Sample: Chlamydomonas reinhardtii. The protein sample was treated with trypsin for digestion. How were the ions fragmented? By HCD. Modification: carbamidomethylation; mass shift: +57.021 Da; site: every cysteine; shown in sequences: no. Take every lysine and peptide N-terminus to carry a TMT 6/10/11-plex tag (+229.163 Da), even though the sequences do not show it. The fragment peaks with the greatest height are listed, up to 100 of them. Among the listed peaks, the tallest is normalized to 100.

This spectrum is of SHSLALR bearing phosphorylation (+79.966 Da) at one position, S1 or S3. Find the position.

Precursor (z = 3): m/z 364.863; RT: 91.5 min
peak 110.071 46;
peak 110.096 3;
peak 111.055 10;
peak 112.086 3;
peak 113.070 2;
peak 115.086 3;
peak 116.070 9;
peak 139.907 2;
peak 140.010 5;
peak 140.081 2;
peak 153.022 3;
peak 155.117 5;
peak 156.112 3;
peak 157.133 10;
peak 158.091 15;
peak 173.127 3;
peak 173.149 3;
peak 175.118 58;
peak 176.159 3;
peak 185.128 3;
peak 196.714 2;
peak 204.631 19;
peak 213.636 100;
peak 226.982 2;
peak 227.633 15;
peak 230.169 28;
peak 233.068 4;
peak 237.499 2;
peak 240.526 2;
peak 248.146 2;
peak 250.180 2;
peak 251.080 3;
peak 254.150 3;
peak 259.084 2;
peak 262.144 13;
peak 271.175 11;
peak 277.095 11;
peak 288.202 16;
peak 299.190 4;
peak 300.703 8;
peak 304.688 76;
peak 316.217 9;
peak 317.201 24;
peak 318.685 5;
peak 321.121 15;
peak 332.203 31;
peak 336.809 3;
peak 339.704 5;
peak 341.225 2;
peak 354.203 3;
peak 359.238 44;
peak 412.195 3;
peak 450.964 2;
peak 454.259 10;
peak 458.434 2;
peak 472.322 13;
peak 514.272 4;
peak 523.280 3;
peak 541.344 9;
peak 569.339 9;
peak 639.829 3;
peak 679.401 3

Ion(s) b2++ at 227.633, b1 at 317.201 and b2 at 454.259: match for S3, no match for S1. The peptide is SHS(+79.97)LALR; the site is S3.

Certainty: 99%
Identified fragments: y1 (175.118), immonium H (110.071), y3 (359.238), prec-H3PO4+++ (332.203), whole tag (230.169), b1 (317.201), y2 (288.202), y1-NH3 (158.091), b2++ (227.633), b3-H3PO4++ (262.144), y4 (472.322), y2-NH3 (271.175), internal LA-CO (157.133), b2 (454.259), y5-H3PO4 (541.344), b4-H3PO4++ (318.685), y6-H3PO4++ (339.704), b3-H3PO4 (523.280), immonium R-NH3 (112.086), b5-H3PO4++ (354.203), internal LA (185.128)